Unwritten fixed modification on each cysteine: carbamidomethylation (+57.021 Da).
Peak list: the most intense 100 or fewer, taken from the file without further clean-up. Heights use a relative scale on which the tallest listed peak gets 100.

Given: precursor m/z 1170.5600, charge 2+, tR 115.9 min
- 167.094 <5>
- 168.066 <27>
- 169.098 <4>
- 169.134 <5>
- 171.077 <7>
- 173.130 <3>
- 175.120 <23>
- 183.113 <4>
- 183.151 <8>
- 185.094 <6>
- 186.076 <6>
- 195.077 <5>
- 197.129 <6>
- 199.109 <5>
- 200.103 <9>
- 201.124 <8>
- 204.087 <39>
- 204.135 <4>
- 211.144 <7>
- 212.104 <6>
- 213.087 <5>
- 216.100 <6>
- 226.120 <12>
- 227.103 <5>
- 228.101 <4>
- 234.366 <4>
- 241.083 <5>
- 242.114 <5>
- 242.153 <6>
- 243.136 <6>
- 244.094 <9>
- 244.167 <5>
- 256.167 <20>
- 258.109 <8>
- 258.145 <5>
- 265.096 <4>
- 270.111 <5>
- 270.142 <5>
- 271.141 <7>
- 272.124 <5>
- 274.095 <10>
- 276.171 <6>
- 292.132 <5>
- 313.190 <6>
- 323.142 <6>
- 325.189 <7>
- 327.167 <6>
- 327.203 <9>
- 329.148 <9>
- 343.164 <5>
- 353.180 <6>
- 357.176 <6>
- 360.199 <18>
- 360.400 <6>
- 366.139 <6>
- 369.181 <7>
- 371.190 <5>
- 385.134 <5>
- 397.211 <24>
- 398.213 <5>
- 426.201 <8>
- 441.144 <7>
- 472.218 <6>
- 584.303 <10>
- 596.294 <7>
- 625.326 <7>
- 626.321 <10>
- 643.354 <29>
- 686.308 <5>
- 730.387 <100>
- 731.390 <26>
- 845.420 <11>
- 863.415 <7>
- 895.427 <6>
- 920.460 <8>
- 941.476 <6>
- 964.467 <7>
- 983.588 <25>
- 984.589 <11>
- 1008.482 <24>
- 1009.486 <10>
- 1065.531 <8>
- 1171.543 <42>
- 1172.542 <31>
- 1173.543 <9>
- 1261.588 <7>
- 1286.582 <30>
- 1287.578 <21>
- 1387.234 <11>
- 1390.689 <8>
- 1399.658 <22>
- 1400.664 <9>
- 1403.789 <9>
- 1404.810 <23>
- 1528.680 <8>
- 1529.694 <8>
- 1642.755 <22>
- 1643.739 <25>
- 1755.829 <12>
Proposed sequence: AAIAQELNELDYYDSPSVNAR via the M+1 peak
Chance of being right: 85%
Other contenders: none of these (confidence 15%)
Modified residues: none | Bond coverage: 13 of 20 | From protein: Alpha-actinin-1 (ACTN1, P12814) | Residues the ladder does not order: A1-I3, Q5-E6, D11-Y12, P16-V18, N19-A20
Fragment matches: 175.120 y1 | 256.167 b3 | 272.124 int(SPS) | 313.190 int(IAQ) | 327.203 b4 | 329.148 int(AQE) | 357.176 int(ELN) | 360.199 y3 | 584.303 b6 | 626.321 y6-17 | 643.354 y6 | 730.387 y7 | 731.390 y7 isotope | 845.420 y8 | 1008.482 y9 | 1009.486 y9 isotope | 1286.582 y11 | 1287.578 y11 isotope | 1399.658 y12 | 1400.664 y12 isotope | 1528.680 y13 | 1529.694 y13 isotope | 1642.755 y14 | 1755.829 y15

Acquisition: The sample is from Homo sapiens. Sample details: material: lymph node metastasis tissue; clinical group: metastatic melanoma; extract: unfractionated tryptic digest of tissue lysate; method: nano-LC C18, Q Exactive top10 DDA. Fragmentation used: HCD.